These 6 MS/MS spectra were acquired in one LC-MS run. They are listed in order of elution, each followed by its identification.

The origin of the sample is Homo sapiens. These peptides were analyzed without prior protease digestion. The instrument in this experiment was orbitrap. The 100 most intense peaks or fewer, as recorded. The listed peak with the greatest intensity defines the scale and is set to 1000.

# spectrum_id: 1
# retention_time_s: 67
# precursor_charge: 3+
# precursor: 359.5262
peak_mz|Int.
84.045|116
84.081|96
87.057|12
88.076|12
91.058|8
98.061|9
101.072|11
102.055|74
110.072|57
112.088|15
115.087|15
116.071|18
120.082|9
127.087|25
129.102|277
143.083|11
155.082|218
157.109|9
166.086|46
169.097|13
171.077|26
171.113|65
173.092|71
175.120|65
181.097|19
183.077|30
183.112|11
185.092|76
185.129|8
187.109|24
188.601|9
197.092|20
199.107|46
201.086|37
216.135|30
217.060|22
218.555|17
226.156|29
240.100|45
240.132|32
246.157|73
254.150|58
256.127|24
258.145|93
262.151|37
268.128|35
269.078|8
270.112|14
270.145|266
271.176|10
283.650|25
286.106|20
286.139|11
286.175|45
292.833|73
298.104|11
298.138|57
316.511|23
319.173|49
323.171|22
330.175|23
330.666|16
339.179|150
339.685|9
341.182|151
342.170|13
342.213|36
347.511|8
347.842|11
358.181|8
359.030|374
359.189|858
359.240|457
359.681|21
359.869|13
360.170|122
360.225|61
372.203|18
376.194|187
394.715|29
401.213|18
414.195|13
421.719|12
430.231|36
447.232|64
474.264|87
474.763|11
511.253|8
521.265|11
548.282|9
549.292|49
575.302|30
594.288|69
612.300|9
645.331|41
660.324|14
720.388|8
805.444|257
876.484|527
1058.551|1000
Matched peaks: 175.120 y1 +R | 262.151 y2 +S | 549.292 y4 +MR | 339.179 y5^2+ +Q | 805.444 y6 +K | 876.484 y7 +A | 292.833 y7^3+ | 474.264 y8^2+ +A | 316.511 y8^3+ | 201.086 b2 +EA | 157.109 y1-18 | 660.324 y5-17 | 330.175 y5-18^2+ | 330.666 y5-17^2+ | 394.715 y6-17^2+ | 430.231 y7-17^2+ | 183.077 b2-18 | 511.253 b5-17 | 256.127 b5-17^2+ | 102.055 a1 | 173.092 a2 | 271.176 internal AAK | 84.045 imm(E-18) | 84.081 imm(K-17) | 101.072 imm(Q) | 112.088 imm(R-17) | 339.685 y5^2+ M+1 | 474.763 y8^2+ M+1
Peptide candidates:
  EAAKQMRSR (0.99)
Modified residues: none
Precursor mass error: +1.0 ppm
Matched intensity: 25%
Protein match: Oxygen-dependent coproporphyrinogen-III oxidase, mitochondrial (CPOX, P36551)
Species: Homo sapiens

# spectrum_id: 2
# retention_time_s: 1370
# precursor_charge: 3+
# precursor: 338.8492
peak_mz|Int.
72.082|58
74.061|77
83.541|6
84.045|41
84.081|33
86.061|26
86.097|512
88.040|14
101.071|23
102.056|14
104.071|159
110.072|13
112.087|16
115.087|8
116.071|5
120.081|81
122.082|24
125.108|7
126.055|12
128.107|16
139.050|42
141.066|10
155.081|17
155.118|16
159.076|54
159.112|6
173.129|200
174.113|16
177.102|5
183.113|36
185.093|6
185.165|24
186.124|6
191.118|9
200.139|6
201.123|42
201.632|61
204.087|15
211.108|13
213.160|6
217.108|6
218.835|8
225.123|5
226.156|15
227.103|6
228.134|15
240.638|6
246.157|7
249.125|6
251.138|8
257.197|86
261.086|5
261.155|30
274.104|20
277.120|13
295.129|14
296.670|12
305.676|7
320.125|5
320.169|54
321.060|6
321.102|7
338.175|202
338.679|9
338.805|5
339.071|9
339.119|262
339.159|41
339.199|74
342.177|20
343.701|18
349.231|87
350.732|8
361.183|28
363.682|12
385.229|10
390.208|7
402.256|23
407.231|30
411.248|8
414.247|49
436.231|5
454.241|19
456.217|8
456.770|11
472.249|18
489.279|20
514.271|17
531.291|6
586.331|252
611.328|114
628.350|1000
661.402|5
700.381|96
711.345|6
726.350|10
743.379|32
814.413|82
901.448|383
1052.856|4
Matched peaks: 402.256 y3 +ARR | 201.632 y3^2+ | 628.350 y5 +PE | 743.379 y6 +D | 814.413 y7 +A | 901.448 y8 +S | 201.123 b2 +LS | 385.229 y3-17 | 514.271 y4-17 | 611.328 y5-17 | 305.676 y5-18^2+ | 726.350 y6-17 | 363.682 y6-17^2+ | 183.113 b2-18 | 173.129 a2 | 141.066 internal SA-18 | 159.076 internal SA | 227.103 internal PE | 274.104 internal SAD | 454.241 internal PEAR | 84.045 imm(E-18) | 86.097 imm(L/I) | 88.040 imm(D) | 102.056 imm(E) | 112.087 imm(R-17)
Peptide candidates:
  LSADPEARR (0.98)
Modified residues: none
Precursor mass error: +0.4 ppm
Matched intensity: 54%
Protein match: Zinc finger protein 592 (ZNF592, Q92610)
Species: Homo sapiens

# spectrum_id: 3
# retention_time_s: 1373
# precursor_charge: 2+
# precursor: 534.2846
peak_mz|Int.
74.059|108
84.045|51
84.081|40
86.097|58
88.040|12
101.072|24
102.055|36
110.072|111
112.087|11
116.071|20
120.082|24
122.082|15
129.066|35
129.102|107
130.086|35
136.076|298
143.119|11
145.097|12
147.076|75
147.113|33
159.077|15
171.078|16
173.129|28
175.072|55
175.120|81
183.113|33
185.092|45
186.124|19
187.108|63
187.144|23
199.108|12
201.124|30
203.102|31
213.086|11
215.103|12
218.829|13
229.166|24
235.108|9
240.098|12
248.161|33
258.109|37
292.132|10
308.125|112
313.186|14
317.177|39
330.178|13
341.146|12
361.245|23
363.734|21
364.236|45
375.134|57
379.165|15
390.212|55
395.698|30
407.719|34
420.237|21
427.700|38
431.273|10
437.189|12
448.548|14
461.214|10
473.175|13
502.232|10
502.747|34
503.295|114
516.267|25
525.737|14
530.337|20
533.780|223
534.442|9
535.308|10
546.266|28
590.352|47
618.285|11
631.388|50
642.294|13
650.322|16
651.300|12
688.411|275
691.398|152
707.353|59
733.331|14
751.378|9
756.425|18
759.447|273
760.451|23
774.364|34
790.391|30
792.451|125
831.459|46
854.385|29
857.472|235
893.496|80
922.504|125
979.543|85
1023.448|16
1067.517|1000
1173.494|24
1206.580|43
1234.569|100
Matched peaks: 147.113 y1 +K | 248.161 y2 +T | 361.245 y3 +I | 590.352 y5 +TQ | 691.398 y6 +T | 792.451 y7 +T | 893.496 y8 +T | 175.072 b2 +SS | 129.102 y1-18 | 130.086 y1-17 | 258.109 b3-18 | 147.076 a2 | 74.059 imm(T) | 84.045 imm(Q-17) | 84.081 imm(K-17) | 86.097 imm(L/I) | 101.072 imm(Q)
Peptide candidates:
  SSTTTTQITK (0.90)
Modified residues: none
Precursor mass error: +3.8 ppm
Matched intensity: 19%
Protein match: Protein 4.1 (EPB41, P11171)
Species: Homo sapiens

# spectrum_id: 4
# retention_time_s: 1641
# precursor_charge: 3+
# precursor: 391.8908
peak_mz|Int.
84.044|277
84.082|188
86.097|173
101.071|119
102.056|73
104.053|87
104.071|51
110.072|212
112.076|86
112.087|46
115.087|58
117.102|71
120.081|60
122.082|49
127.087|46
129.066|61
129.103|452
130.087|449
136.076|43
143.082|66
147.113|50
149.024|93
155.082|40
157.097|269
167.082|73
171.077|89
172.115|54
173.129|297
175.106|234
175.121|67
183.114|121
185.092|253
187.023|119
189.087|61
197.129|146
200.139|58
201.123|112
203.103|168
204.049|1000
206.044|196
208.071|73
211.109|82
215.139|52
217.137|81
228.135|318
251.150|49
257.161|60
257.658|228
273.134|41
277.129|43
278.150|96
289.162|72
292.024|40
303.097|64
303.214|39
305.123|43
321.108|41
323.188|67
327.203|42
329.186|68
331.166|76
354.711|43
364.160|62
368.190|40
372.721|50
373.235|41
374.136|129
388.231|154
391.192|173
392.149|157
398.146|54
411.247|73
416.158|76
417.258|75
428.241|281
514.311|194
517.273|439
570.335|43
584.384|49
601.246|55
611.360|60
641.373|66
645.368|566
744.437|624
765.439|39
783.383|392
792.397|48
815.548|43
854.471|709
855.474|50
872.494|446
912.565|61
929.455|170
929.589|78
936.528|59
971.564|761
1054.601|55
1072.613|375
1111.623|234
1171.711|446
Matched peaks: 175.121 y1 +R | 289.162 y2 +N | 388.231 y3 +V | 517.273 y4 +E | 645.368 y5 +K | 323.188 y5^2+ | 744.437 y6 +V | 372.721 y6^2+ | 872.494 y7 +Q | 971.564 y8 +V | 1072.613 y9 +T | 203.103 b2 +TT | 428.241 y7-17^2+ | 1054.601 y9-18 | 185.092 b2-18 | 175.106 a2 | 327.203 internal VQV | 84.044 imm(E-18) | 84.082 imm(K-17) | 101.071 imm(Q) | 102.056 imm(E) | 112.087 imm(R-17)
Peptide candidates:
  TTVQVKEVNR (0.99)
Modified residues: none
Precursor mass error: -0.7 ppm
Matched intensity: 35%
Protein match: LIM domain kinase 2 (LIMK2, P53671)
Species: Homo sapiens

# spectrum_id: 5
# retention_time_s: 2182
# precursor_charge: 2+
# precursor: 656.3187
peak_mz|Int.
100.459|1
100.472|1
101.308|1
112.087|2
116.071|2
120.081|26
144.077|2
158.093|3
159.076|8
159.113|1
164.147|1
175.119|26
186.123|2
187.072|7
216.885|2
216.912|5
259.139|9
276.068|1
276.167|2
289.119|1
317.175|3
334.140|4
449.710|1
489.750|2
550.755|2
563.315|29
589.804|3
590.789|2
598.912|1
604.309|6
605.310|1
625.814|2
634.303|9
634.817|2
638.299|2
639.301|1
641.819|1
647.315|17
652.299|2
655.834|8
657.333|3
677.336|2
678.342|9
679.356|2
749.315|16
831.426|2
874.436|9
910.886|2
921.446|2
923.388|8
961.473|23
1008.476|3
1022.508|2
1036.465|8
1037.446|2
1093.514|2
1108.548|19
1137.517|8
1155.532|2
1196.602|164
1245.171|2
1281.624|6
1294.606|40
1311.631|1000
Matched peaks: 175.119 y1 +R | 276.167 y2 +T | 563.315 y5 +SSI | 678.342 y6 +D | 489.750 y9^2+ +SGR | 1196.602 y11 +AF | 187.072 b2 +DA | 334.140 b3 +F | 634.303 b6 +SGR | 749.315 b7 +D | 923.388 b9 +SS | 1036.465 b10 +I | 1137.517 b11 +T | 158.093 y1-17 | 259.139 y2-17 | 874.436 y8-17 | 961.473 y9-17 | 1108.548 y10-17 | 589.804 y11-18^2+ | 159.076 a2 | 1008.476 a10 | 647.315 precursor-18^2+ | 1311.631 precursor | 112.087 imm(R-17) | 120.081 imm(F)
Peptide candidates:
  DAFSGRDSSITR (0.90)
Modified residues: none
Precursor mass error: +1.0 ppm
Matched intensity: 92%
Protein match: Cystine/glutamate transporter (SLC7A11, Q9UPY5)
Species: Homo sapiens

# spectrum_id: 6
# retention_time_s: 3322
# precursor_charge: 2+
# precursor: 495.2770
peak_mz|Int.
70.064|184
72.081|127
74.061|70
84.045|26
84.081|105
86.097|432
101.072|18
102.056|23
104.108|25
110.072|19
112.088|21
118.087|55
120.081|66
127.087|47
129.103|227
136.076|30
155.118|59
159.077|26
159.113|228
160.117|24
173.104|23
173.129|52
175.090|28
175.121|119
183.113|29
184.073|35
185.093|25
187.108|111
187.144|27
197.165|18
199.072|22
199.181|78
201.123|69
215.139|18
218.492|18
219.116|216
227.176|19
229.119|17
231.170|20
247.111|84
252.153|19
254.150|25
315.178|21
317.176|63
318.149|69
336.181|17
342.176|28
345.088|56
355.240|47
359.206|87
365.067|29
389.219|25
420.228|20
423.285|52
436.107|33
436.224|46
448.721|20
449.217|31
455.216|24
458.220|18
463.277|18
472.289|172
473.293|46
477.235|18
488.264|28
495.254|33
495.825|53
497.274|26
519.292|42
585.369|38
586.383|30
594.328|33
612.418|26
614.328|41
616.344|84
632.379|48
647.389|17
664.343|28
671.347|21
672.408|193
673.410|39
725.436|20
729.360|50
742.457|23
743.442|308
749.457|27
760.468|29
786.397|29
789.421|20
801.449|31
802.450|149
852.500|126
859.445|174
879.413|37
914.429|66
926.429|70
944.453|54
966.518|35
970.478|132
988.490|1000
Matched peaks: 118.087 y1 +V | 215.139 y2 +P | 585.369 y5 +TRL | 672.408 y6 +S | 743.442 y7 +A | 247.111 b2 +M[Oxidation]V | 318.149 b3 +A | 725.436 y7-18 | 183.113 b2-64 | 254.150 b3-64 | 219.116 a2 | 463.277 precursor-64^2+ | 70.064 imm(P) | 72.081 imm(V) | 74.061 imm(T) | 86.097 imm(L/I) | 112.088 imm(R-17) | 673.410 y6 M+1
Peptide candidates:
  M[Oxidation]VASTRLPV (0.95)
Modified residues: oxidation on M1
Precursor mass error: +1.9 ppm
Matched intensity: 28%
Protein match: E1A-binding protein p400 (EP400, Q96L91)
Species: Homo sapiens